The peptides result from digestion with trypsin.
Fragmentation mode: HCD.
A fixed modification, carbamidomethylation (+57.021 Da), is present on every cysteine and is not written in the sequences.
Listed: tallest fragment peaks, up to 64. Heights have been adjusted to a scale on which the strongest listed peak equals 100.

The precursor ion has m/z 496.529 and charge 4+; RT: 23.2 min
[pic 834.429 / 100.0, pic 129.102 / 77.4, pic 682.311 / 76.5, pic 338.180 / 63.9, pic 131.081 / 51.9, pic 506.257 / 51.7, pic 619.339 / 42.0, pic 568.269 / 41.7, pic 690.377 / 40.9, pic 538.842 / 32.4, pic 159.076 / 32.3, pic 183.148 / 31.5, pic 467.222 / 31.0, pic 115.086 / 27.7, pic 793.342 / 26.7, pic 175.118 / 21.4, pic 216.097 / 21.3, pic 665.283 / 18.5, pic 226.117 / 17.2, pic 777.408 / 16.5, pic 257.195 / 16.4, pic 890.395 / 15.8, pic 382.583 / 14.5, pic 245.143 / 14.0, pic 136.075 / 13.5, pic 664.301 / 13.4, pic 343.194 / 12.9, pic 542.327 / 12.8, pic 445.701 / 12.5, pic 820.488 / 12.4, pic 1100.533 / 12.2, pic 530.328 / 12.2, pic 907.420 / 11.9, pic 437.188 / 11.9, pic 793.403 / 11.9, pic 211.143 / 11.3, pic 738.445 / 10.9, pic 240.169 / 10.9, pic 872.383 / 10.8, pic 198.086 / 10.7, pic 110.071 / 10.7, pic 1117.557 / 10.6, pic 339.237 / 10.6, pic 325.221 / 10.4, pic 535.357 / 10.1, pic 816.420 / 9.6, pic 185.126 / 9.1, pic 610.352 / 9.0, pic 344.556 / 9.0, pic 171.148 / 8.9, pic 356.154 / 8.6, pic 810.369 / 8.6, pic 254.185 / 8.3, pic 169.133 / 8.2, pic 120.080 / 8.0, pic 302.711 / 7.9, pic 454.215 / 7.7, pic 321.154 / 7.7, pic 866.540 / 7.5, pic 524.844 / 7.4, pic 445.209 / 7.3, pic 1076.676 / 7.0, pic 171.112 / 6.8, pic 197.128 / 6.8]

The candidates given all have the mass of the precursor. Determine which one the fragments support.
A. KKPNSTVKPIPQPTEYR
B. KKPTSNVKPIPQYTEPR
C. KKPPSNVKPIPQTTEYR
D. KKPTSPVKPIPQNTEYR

D.

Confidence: 0.99
Peak assignments:
m/z 175.118: y1
m/z 338.180: y2
m/z 467.222: y3
m/z 568.269: y4
m/z 682.311: y5
m/z 810.369: y6
m/z 907.420: y7
m/z 454.215: y7^2+
m/z 1117.557: y9
m/z 257.195: b2
m/z 129.102: b2^2+
m/z 542.327: b5
m/z 738.445: b7
m/z 866.540: b8
m/z 1076.676: b10
m/z 538.842: b10^2+
m/z 321.154: y2-NH3
m/z 664.301: y5-H2O
m/z 665.283: y5-NH3
m/z 793.342: y6-NH3
m/z 890.395: y7-NH3
m/z 445.209: y7-H2O^2+
m/z 445.701: y7-NH3^2+
m/z 1100.533: y9-NH3
m/z 240.169: b2-NH3
m/z 530.328: b10-NH3^2+
m/z 169.133: PV-CO internal
m/z 183.148: PI-CO internal
m/z 197.128: PV internal
m/z 198.086: NT-H2O internal
m/z 211.143: PI internal
m/z 216.097: NT internal
m/z 226.117: PQ internal
m/z 325.221: PVK internal
m/z 339.237: KPI internal
m/z 535.357: PVKPI internal
m/z 610.352: PTSPVK internal
m/z 136.075: Imm-Y